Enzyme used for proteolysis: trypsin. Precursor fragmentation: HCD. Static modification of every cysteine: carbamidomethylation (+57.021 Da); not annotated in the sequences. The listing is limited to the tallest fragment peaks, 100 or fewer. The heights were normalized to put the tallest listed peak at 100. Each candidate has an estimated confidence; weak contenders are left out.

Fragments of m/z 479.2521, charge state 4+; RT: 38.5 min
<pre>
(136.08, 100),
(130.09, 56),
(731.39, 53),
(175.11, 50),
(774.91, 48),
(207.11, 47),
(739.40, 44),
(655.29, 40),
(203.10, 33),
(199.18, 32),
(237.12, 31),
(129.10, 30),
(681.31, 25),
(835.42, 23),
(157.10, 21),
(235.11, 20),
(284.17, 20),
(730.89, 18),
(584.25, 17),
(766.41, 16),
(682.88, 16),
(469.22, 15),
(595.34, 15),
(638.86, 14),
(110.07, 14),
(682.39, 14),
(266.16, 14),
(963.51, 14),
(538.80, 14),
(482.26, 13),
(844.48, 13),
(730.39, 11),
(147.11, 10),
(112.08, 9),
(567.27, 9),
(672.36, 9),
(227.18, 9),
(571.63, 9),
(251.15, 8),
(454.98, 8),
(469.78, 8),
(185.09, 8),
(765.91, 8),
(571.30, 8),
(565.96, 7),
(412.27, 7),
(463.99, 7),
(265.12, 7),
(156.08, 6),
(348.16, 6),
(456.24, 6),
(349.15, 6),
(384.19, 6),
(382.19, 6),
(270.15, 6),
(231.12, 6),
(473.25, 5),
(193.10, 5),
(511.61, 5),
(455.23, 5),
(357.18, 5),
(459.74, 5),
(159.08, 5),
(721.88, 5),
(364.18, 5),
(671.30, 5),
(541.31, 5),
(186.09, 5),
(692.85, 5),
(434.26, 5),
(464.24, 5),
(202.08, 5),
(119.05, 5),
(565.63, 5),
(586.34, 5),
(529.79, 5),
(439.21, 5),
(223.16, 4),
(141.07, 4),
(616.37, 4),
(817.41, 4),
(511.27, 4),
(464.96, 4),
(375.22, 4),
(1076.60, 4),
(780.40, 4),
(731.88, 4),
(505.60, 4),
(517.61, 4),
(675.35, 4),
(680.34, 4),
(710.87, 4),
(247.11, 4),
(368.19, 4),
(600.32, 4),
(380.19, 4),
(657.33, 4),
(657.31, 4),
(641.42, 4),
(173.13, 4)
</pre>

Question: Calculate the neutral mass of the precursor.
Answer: A neutral mass of 1912.979 Da follows from (m/z − 1.00728) × 4.

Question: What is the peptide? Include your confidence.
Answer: TTYANSSLIKYMEKHK (confident)

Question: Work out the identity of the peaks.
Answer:
y1 147.11
y2 284.17
y3 412.27
y4 541.31
y6 835.42
y7 963.51
y7^2 482.26
y8 1076.60
y8^2 538.80
y9^2 595.34
y10^2 638.86
y12^2 739.40
y13^2 774.91
y14^3 571.30
b2 203.10
y1-H2O 129.10
y1-NH3 130.09
y2-H2O 266.16
y6-H2O 817.41
y7-H2O^2 473.25
y8-H2O^2 529.79
y9-H2O^2 586.34
y12-H2O^2 730.39
y12-NH3^2 730.89
y13-H2O^2 765.91
y13-NH3^2 766.41
b2-H2O 185.09
b3-H2O 348.16
a2 175.11
internal AN 186.09
internal LI-CO 199.18
internal NS 202.08
internal YA-CO 207.11
internal LI 227.18
internal YA 235.11
internal TY-CO 237.12
internal TY-H2O 247.11
internal TY 265.12
internal YAN 349.15
imm(H) 110.07
imm(Y) 136.08
y14^3 13C 571.63

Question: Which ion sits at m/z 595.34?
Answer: Identity of m/z 595.34: y9^2 - the last 9 residues (LIKYMEKHK), charge 2+.